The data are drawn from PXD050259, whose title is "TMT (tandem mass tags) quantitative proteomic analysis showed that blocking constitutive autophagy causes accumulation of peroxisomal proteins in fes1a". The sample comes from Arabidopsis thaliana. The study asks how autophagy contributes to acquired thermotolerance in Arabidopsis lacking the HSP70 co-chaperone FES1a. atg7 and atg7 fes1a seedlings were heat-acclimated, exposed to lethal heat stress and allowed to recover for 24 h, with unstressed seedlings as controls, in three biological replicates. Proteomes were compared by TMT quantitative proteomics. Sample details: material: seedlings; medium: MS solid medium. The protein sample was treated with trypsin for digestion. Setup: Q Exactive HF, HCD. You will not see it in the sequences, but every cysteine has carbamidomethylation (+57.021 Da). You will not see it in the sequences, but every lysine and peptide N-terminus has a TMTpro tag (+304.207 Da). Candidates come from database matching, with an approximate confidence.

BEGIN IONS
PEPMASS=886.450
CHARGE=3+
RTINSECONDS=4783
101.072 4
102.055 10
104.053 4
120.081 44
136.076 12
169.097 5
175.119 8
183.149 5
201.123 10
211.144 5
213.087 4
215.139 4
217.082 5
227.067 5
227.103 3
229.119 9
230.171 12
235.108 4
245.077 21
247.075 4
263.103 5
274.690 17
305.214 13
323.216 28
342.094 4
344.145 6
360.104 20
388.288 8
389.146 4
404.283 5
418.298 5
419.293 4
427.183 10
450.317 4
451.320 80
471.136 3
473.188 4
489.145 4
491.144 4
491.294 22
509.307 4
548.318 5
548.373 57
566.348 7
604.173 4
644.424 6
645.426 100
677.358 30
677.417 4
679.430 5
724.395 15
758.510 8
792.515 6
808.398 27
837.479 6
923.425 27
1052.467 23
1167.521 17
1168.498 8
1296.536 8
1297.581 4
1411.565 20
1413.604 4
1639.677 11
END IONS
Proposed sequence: WGEMDEDEDLDFLLPPK [confident, 99%]
Formula: C108[13C]14H183N21[15N]4O38S
Monoisotopic mass: 2656.3228 Da
Intensity explained: 78%
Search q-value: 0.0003
From protein: Eukaryotic translation initiation factor 3 subunit G (EIF3G1, F4J6A1)
Location: 14-30
Observed mass: 2656.328 Da
Residues the ladder does not order: D7-E8, L10-D11, F12-L13
Peaks accounted for: 102.055 -> immonium E; 104.053 -> immonium M; 120.081 -> immonium F; 183.149 -> int(LP-CO); 201.123 -> int(DL-CO); 211.144 -> int(LP); 217.082 -> int(DE-CO); 227.067 -> int(DE-H2O); 229.119 -> int(DL); 235.108 -> int(DF-CO); 245.077 -> int(DE); 247.075 -> int(MD); 263.103 -> int(DF); 274.690 -> y2(2+); 305.214 -> tag ion; 323.216 -> y3(2+); 342.094 -> int(DED-H2O); 344.145 -> int(DLD); 360.104 -> int(DED); 451.320 -> y1; 473.188 -> int(DEDL); 489.145 -> int(DEDE); 491.144 -> int(MDED); 491.294 -> b1; 548.318 -> b2; 548.373 -> y2; 645.426 -> y3; 677.358 -> b3; 758.510 -> y4; 808.398 -> b4; 923.425 -> b5; 1052.467 -> b6; 1296.536 -> b8; 1411.565 -> b9; 1639.677 -> b11